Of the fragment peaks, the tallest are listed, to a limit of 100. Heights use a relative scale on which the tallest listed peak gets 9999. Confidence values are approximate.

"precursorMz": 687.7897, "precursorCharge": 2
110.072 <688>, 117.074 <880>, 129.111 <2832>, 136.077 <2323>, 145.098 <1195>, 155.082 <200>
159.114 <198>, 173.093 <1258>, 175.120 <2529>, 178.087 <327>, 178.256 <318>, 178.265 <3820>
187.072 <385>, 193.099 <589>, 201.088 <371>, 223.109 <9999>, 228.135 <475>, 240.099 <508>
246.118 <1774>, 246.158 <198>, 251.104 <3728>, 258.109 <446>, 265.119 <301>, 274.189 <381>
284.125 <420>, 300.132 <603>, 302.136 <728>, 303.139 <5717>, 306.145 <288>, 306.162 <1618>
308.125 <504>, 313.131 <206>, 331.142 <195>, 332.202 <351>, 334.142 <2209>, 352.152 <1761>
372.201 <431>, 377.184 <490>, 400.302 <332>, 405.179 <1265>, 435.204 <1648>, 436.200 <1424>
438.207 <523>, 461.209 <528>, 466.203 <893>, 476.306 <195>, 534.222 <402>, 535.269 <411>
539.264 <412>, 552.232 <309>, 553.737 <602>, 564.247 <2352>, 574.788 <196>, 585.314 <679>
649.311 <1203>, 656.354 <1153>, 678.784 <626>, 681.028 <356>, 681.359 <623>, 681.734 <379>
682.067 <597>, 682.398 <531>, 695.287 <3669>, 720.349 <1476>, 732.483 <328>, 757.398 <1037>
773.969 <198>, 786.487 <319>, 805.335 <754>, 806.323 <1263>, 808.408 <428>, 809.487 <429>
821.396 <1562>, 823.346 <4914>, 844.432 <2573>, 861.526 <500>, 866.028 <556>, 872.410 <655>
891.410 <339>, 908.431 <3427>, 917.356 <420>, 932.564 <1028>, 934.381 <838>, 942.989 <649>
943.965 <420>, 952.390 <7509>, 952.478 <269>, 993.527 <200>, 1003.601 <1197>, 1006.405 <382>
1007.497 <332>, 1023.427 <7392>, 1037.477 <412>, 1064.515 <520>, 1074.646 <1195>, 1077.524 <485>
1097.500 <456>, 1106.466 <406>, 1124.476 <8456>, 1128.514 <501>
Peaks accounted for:
- y1 +R, 175.12
- y2 +M, 306.16
- y3 +E, 435.20
- y4 +E, 564.25
- y5 +M, 695.29
- y6 +Q, 823.35
- y7 +E, 952.39
- y8 +A, 1023.43
- y9 +T, 1124.48
- b2 +SY, 251.10
- b3 +T, 352.15
- b5 +AE, 552.23
- y6-H2O, 805.34
- y6-NH3, 806.32
- y7-H2O, 934.38
- y8-NH3, 1006.41
- y9-H2O, 1106.47
- y9-H2O 2+, 553.74
- b3-H2O, 334.14
- b4-H2O, 405.18
- b5-H2O, 534.22
- a2, 223.11
- prec-H2O 2+, 678.78
- int(TA-CO), 145.10
- int(TA-H2O), 155.08
- int(TA), 173.09
- int(AE), 201.09
- int(EQ-H2O), 240.10
- int(EQ), 258.11
- int(YT), 265.12
- int(TAE-H2O), 284.13
- int(TAE), 302.14
- immonium Y, 136.08
Peptide call: SYTAEQMEEMR
Probability: 99%
Mods: none
Formula: C55H87N15O22S2
Precursor error: +4.1 ppm
Explained intensity: 57%
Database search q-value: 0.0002
Source protein: Plasmid partitioning protein RepAb (repAb, Q2K288)
Position in protein: 85-95
Species: Rhizobium etli
Neutral mass: 1373.565 Da
Order not shown by the fragments: S1-Y2

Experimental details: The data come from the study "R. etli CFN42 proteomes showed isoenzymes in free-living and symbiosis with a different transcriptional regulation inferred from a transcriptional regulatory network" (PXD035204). Material from Rhizobium etli CFN 42 was analysed. Sample details: strain: CFN42; material: bacteroids from root nodules; setting: symbiosis with Phaseolus vulgaris; time: 18 days post-inoculation. Peptides were generated by digestion with trypsin. Instrument = LTQ; fragmentation = HCD.